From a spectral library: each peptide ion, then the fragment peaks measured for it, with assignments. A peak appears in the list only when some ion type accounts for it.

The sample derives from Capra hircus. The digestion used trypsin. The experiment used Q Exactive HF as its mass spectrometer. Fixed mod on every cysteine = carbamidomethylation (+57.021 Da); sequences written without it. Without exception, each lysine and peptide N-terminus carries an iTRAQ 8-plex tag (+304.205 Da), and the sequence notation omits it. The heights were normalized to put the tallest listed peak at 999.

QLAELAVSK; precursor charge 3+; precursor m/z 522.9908
930.55/119 b6
859.52/217 b5
746.43/999 b4
718.43/121 a4
708.45/118 y4
637.42/185 y3
617.39/429 b3
546.35/488 b2
538.35/663 y2
518.35/82 a2
451.32/382 y1
433.27/814 b1
305.21/300 whole tag
102.05/196 immonium E
101.07/73 immonium Q
Reliability: firm

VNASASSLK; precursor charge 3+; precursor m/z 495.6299
903.48/63 b7-H2O
816.45/86 b6-H2O
747.42/100 b5
738.46/113 y4
729.42/54 b5-H2O
676.39/246 b4
658.38/408 b4-H2O
651.43/153 y3
648.40/53 a4
589.36/440 b3
564.40/248 y2
561.36/92 a3
518.32/807 b2
490.33/47 a2
451.31/999 y1
404.28/817 b1
376.28/98 a1
305.21/350 whole tag
186.09/46 internal NA
159.08/98 internal AS
141.07/102 internal AS-H2O
131.08/110 internal AS-CO
Reliability: firm